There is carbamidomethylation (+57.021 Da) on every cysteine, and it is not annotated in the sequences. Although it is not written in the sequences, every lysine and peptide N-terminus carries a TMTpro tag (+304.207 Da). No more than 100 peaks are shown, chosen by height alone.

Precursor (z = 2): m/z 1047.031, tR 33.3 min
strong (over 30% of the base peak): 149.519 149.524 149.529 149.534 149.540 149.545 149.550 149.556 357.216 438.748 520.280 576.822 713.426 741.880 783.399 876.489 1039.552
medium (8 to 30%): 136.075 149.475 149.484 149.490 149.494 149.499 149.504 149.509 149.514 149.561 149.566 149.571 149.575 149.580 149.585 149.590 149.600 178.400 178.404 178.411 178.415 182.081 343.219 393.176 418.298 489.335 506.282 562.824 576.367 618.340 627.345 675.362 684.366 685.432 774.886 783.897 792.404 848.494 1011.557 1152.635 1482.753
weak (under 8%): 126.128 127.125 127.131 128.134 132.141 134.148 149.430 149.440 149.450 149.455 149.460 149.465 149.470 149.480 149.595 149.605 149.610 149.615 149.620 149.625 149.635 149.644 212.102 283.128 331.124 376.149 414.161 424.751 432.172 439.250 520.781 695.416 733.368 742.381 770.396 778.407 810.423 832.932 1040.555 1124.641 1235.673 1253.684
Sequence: IASHYYITNDTVQTY
ID confidence: very high
Formula: C89[13C]7H142N20[15N]2O30
Theoretical neutral mass: 2092.0438 Da
Matched intensity: 34%
Bond coverage: 13 of 14
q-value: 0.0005
From protein: U5 small nuclear ribonucleoprotein 200 kDa helicase (SNRNP200, O75643)
Measured neutral mass: 2092.047 Da
Specificity: one end was not made by the enzyme
Peak identities: {"126.128": "reporter", "127.125": "reporter", "127.131": "reporter", "128.134": "reporter", "132.141": "reporter", "134.148": "reporter", "136.075": "imm. Y", "182.081": "y1", "283.128": "y2", "331.124": "internal TND", "393.176": "y3-H2O", "418.298": "b1", "432.172": "internal TNDT", "489.335": "b2", "576.367": "b3", "576.822": "b7^2", "618.340": "b8-H2O^2", "627.345": "b8^2", "675.362": "b9-H2O^2", "684.366": "b9^2", "685.432": "a4", "695.416": "b4-H2O", "713.426": "b4", "733.368": "b10-NH3^2", "741.880": "b10^2", "742.381": "b10^2 13C", "783.399": "b11-H2O^2", "783.897": "b11-H2O^2 13C", "792.404": "b11^2", "832.932": "b12-H2O^2", "848.494": "a5", "876.489": "b5", "1011.557": "a6", "1039.552": "b6", "1040.555": "b6 13C", "1124.641": "a7", "1152.635": "b7", "1235.673": "b8-H2O", "1253.684": "b8", "1482.753": "b10"}

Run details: The origin of the sample is Homo sapiens. enzyme=trypsin. Spectra from Orbitrap Fusion Lumos, fragmentation method HCD.